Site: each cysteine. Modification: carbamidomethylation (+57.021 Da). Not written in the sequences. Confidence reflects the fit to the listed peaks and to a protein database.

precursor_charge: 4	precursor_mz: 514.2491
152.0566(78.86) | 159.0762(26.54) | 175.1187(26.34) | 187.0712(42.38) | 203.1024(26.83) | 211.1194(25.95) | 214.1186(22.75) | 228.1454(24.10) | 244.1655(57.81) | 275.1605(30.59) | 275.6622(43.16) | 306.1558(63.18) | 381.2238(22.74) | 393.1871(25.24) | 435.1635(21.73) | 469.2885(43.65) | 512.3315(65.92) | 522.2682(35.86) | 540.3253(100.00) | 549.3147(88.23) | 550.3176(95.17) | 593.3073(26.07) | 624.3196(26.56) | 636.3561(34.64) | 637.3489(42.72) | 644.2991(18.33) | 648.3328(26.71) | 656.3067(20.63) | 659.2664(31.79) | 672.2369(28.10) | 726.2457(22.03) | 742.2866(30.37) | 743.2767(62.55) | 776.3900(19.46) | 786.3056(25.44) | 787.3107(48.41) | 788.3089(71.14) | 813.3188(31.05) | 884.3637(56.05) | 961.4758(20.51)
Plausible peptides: {"ARIQAYNEM(ox)ANQSEREK": 0.90}
Modified residues: oxidation on M9
Calculated monoisotopic mass: 2052.9647 Da
Precursor error: +1.3 ppm
Intensity explained: 20%
Backbone bonds with an ion: 6 of 16
Peak assignments: 648.3328 = y5, 776.3900 = y6, 961.4758 = y8, 228.1454 = b2, 469.2885 = b4, 540.3253 = b5, 211.1194 = b2-NH3, 512.3315 = a5

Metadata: Species in the dataset: Alteromonas macleodii and Ruegeria pomeroyi DSS-3. Conditions of this sample: strain: DSS-3; material: cells; medium: glucose + acetate. Digestion of the proteins employed trypsin. The instrument used was Orbitrap Fusion.